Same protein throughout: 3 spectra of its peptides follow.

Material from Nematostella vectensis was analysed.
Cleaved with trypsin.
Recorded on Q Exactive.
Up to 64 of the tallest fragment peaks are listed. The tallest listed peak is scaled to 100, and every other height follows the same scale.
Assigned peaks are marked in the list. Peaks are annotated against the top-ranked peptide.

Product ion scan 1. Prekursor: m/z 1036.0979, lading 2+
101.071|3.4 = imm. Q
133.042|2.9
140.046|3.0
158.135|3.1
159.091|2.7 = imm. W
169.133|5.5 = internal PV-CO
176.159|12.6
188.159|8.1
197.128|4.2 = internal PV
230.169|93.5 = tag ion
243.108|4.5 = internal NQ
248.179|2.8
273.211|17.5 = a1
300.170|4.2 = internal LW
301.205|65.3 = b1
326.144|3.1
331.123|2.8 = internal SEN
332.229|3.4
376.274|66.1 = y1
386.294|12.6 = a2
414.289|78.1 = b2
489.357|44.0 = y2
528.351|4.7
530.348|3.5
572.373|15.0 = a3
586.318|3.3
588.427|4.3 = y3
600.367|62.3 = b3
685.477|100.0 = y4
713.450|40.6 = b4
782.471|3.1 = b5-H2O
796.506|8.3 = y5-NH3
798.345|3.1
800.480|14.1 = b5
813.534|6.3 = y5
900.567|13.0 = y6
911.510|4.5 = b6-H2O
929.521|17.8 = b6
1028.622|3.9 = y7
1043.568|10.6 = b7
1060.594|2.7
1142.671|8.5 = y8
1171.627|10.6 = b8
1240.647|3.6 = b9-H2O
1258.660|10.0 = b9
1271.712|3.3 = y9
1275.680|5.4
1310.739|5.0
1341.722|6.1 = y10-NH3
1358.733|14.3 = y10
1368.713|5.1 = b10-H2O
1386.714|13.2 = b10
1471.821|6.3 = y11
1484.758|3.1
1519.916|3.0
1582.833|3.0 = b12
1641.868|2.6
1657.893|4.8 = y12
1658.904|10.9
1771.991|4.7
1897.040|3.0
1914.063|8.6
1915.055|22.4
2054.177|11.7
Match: (tmt)-ALWLSENQSQPVLK(tmt) (99%)

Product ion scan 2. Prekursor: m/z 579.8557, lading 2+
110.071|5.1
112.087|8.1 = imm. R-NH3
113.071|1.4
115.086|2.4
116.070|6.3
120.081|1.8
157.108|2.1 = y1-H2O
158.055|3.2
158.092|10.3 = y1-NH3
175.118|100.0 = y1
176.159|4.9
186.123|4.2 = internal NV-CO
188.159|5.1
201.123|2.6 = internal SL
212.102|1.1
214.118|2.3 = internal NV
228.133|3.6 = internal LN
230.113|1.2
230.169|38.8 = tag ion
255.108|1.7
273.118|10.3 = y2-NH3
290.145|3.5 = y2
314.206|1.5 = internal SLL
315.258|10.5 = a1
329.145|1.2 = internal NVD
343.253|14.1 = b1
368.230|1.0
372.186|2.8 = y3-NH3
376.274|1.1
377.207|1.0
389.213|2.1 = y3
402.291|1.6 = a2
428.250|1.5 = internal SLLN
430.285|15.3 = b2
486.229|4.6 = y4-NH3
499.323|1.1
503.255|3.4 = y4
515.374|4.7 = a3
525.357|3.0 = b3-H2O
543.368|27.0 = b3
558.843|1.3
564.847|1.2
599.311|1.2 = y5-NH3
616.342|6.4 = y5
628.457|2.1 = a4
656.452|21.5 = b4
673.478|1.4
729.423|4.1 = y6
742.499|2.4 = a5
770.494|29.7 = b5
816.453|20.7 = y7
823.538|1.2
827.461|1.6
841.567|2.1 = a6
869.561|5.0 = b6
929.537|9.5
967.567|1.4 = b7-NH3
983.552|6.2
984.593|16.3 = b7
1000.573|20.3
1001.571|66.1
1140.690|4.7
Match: (tmt)-LSLLNVDR (99%)

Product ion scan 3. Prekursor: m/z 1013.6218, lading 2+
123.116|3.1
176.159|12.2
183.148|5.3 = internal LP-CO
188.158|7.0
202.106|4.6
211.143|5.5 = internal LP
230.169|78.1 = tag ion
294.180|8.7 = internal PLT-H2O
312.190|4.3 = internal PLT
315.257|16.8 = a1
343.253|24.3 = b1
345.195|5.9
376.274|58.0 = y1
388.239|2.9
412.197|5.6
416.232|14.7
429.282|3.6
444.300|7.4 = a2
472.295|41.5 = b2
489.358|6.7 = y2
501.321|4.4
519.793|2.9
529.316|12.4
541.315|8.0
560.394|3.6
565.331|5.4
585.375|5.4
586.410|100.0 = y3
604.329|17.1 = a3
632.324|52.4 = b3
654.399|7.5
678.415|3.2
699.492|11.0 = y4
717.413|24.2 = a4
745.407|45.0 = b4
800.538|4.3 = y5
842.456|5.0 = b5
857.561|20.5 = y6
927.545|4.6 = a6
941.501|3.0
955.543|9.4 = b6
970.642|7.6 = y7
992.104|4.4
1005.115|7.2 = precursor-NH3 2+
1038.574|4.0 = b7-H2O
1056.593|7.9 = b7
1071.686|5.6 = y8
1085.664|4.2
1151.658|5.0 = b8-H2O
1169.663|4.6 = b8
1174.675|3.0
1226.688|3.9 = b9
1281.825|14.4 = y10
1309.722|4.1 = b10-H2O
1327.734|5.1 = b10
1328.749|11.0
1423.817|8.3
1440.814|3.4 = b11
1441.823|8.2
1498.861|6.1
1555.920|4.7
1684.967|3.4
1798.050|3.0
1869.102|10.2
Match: (tmt)-LEC(cam)LPLTIGTLPLK(tmt) (99%)

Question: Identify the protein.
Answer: PDZ domain-containing protein (NEMVEDRAFT_v1g10117, A7SS78).

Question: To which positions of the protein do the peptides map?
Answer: LSLLNVDR (261-268), LECLPLTIGTLPLK (317-330), ALWLSENQSQPVLK (331-344).

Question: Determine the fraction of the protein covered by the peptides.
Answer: 36 of its 1030 residues (3%).